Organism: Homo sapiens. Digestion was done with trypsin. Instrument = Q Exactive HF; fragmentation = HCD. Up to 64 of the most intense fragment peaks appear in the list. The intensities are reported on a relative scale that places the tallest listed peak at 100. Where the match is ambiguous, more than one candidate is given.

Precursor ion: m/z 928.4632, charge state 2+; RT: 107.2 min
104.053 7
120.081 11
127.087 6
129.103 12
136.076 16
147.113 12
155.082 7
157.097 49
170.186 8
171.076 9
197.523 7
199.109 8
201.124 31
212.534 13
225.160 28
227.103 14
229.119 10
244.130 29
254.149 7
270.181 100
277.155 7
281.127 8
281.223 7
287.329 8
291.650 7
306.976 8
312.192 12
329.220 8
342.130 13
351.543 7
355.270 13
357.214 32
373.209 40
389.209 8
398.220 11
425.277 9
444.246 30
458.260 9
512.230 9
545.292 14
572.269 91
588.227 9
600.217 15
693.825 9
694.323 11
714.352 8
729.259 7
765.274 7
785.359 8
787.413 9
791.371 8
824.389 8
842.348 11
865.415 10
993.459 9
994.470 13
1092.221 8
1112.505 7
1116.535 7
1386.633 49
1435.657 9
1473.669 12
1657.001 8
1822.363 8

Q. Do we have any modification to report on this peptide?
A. No, none to report.

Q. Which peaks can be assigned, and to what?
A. 147.113 y1 +K; 373.209 y3 +PE; 444.246 y4 +A; 545.292 y5 +T; 787.413 y7 +EL; 1386.633 y12; 693.825 y12^2+; 1473.669 y13 +S; 157.097 b2 +GV; 270.181 b3 +L; 785.359 y14-NH3^2+; 129.103 a2; 342.130 int PED; 600.217 int PEDEE; 729.259 int PEDEEE; 694.323 y12^2+ 13C

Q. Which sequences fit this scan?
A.
- GVLLSPEDEEELTAPEK | 0.99

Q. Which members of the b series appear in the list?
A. b2 and b3.

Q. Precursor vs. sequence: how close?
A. The m/z calculates to 928.4622, so the error is +1.1 ppm.